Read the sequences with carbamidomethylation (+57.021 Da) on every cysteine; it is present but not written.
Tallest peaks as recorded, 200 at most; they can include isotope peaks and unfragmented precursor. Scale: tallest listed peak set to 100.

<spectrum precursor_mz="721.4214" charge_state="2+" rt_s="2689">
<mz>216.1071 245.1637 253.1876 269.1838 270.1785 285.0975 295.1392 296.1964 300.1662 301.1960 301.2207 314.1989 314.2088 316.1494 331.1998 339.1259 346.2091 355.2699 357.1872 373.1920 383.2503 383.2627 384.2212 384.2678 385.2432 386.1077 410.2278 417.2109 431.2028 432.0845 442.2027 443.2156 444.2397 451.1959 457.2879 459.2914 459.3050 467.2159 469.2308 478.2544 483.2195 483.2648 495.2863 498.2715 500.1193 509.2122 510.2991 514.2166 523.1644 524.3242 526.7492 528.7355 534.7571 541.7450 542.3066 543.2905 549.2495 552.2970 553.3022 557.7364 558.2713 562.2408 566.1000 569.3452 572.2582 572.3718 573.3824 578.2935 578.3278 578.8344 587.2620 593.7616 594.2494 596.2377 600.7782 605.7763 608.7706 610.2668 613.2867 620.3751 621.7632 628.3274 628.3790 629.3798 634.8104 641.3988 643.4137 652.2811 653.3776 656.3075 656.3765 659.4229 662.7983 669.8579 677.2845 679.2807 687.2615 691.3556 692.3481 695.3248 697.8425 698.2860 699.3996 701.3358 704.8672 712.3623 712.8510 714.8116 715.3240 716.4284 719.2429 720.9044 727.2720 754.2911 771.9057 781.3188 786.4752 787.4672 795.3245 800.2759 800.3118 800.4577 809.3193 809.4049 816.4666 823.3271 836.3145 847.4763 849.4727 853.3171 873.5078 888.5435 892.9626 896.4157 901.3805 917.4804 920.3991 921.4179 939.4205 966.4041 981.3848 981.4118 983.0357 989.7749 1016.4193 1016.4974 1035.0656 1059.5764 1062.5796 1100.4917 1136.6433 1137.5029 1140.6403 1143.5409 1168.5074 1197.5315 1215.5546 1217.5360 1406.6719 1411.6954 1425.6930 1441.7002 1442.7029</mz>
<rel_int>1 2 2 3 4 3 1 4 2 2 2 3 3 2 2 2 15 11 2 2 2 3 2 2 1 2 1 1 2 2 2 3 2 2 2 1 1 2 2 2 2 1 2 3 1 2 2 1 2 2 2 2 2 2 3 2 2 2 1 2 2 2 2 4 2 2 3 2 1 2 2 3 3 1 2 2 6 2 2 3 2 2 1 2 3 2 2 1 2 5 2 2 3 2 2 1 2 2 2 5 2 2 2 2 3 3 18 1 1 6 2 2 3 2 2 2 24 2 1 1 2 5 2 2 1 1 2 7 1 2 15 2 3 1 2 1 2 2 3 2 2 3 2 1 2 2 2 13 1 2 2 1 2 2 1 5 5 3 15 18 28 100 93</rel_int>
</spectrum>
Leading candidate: VGLIWSPASGLTLK
Conf.: strong, 90%
Next best: none
Chemical formula: C68H112N16O18
Explained intensity: 11%
Protein match: TonB-dependent outer membrane receptor (CCNA_02792, A0A0H3CBJ1)
Residues: 708-721
Organism: Caulobacter vibrioides
Measured neutral mass: 1440.828 Da
Residues the ladder does not order: V1-L3, P7-K14
Annotated peaks: 786.4752 y8; 873.5078 y9; 1059.5764 y10; 355.2699 a4; 270.1785 b3; 569.3452 b5; 383.2627 b4; 656.3765 b6; 578.3278 y11-NH3²⁺; 628.3790 a6

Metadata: Sample source (organism): Caulobacter vibrioides NA1000. The sample: strain: NA1000; material: whole cells. Digestion: trypsin. The instrument was timsTOF Pro.